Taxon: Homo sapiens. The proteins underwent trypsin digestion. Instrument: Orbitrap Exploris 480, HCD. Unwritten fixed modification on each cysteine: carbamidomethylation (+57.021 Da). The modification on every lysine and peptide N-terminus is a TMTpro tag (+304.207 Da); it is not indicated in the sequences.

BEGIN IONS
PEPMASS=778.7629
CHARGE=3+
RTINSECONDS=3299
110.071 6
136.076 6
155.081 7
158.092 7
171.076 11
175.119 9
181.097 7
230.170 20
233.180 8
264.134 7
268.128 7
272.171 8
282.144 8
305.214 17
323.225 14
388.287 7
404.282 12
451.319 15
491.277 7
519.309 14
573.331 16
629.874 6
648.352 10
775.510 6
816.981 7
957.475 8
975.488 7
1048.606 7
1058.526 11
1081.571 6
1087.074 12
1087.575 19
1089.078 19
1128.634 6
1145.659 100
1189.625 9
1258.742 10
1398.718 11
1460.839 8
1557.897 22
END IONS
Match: VDEEPTTLPSGEAKPR
Conf.: 99%
Modifications: only the fixed ones
Theoretical neutral mass: 2333.2724 Da
Precursor mass error: -2.4 ppm
Bond coverage: 12 of 15
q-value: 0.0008
Measured neutral mass: 2333.267 Da
Peaks accounted for:
175.119  y1
272.171  y2
775.510  y4
1048.606  y7
1145.659  y8
573.331  y8^2
1258.742  y9
629.874  y9^2
1460.839  y11
1557.897  y12
404.282  b1
519.309  b2
648.352  b3
975.488  b6
1189.625  b8
158.092  y1-17
1128.634  y8-17
957.475  b6-18
1058.526  b7-18
305.214  intact tag